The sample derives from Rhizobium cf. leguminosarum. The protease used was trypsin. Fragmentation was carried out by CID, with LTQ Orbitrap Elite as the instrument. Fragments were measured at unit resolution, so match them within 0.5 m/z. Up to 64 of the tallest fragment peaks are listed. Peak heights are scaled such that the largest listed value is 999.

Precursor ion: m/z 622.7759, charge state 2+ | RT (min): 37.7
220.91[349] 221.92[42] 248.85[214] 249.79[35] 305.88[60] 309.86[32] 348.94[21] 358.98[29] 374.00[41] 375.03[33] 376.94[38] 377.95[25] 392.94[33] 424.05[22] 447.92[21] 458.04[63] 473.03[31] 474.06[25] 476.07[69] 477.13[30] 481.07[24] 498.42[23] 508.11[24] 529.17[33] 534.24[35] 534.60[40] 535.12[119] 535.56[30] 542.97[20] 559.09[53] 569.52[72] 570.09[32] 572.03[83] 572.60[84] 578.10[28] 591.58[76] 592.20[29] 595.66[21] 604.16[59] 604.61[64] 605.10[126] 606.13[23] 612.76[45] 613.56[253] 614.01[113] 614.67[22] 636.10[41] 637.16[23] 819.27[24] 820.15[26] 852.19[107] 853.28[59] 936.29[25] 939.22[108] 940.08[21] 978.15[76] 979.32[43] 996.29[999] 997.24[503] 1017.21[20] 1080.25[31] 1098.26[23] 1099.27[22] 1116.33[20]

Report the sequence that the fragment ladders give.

The precursor ion at m/z 622.7759 carries charge 2+, so its neutral mass is 1243.537 Da.

Reading the y ions from the C-terminus, with water plus a proton (19.018) as the start:
y 473.03: +454.01 = a gap (residues unknown)
y 636.10: +163.07 = Y
y 852.19: +216.09 = a gap that fits D + T, or E + S (order open)
y 939.22: +87.03 = S
y 996.29: +57.07 = G
From the final y ion to the full peptide (MH+): 248.25 = a gap that fits F + T, or M(+15.99) + T (order open)

b ions in order from the N-terminus, measured from a proton (1.007):
b2 248.85: +247.84 = a gap that fits F + T, or M(+15.99) + T (order open)
b4 392.94: +144.09 = a gap that fits G + S (order open)
b 1098.26: +705.32 = a gap (residues unknown)
The gap from the last b ion to the whole peptide (MH+, less water) is 128.27, which corresponds to K/Q

Between the cleavages of b 1098.26 and y 473.03, by the precursor mass: 325.74 = maybe Y + Y

Sequence with mass gaps: <247.84>GS<216.09>Y<325.74>(K/Q).

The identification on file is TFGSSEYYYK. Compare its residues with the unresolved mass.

- TF: calculated 248.116, observed 247.84
- SE: calculated 216.075, observed 216.09
- YY: calculated 326.127, observed 325.74
Total: 1243.540 Da calculated, 1243.537 Da from the precursor.

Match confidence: 99%
Peak assignments: 220.91 a2; 248.85 b2; 392.94 b4; 473.03 y3; 572.60 y9++; 613.56 p-H2O++; 636.10 y4; 852.19 y6; 853.28 y6 isotope; 939.22 y7; 940.08 y7 isotope; 996.29 y8; 997.24 y8 isotope; 1080.25 b9-H2O; 1098.26 b9